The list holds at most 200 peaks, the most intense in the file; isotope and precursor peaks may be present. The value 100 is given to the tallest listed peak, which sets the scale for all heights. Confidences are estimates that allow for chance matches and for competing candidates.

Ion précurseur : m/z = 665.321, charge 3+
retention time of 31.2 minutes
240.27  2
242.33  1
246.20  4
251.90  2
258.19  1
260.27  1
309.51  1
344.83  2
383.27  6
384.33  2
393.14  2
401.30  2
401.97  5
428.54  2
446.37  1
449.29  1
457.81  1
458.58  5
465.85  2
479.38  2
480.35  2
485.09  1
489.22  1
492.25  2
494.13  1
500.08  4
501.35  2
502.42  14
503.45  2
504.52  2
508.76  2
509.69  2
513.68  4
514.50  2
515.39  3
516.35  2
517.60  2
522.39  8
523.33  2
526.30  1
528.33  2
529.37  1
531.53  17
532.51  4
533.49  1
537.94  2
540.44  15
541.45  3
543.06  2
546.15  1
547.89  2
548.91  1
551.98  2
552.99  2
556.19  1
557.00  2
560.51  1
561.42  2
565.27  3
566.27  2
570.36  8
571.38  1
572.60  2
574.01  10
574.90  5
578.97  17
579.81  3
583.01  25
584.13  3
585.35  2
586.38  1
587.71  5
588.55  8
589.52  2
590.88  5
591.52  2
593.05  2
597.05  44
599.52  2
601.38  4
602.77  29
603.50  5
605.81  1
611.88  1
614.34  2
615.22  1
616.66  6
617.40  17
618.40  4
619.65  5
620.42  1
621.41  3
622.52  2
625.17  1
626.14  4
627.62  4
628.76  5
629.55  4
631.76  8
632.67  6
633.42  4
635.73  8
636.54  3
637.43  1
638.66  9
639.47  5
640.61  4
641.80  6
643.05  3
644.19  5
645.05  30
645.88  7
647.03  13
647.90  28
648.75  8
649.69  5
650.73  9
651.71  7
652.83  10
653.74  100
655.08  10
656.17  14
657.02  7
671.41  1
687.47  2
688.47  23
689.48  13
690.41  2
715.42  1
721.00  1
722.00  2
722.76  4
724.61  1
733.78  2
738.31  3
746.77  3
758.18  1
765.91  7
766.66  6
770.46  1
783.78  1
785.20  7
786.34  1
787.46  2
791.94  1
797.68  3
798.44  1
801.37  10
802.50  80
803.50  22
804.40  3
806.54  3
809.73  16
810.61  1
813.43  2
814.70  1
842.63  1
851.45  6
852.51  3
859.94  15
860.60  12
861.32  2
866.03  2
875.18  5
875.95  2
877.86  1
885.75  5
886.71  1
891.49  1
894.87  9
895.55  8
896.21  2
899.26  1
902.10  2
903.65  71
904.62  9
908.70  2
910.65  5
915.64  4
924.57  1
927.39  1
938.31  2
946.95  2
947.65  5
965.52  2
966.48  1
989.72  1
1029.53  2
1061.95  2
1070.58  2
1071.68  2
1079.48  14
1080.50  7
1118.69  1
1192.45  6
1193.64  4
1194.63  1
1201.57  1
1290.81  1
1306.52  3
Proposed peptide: TSSTSSHYNNINADLHAR[Label:13C(6)] (0.99)
Formula: C75[13C]6H126N28O31
Theoretical neutral mass: 1992.9345 Da
Explained intensity: 44%
Bonds covered: 11 of 17
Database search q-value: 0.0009
Protein match: MAP kinase kinase PBS2 (PBS2, P08018)
Organism: Saccharomyces cerevisiae
Precursor neutral mass: 1992.941 Da
Order taken from the database: T1-S2, S6-Y8, L15-R18
Marked peaks:
ion	m/z
y4	502.42
y4 iso1	503.45
y9^2	515.39
b10-18^2	531.53
b10^2	540.44
y15^3	574.01
b11^2	597.05
y16^3	602.77
y5	617.40
y5 iso1	618.40
b12-18^2 or y11-18^2	645.05
b12^2 or y11^2	653.74
y6	688.47
y13^2	765.91
y7	802.50
y14^2	809.73
b8	851.45
b8 iso1	852.51
y15^2	859.94
y16^2	903.65
y8	915.64
b10	1079.48
b10 iso1	1080.50

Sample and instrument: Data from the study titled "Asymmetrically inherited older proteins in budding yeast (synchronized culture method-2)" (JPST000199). The sample is from Saccharomyces cerevisiae. Conditions of this sample: run type: fraction series; material: mother cells; time: one synchronized cell cycle from virgin G1 cells; fraction: 15. Proteins were proteolysed with trypsin. What were the spectra measured on? LTQ Orbitrap. MS2 resolution: low (0.5 m/z tolerance).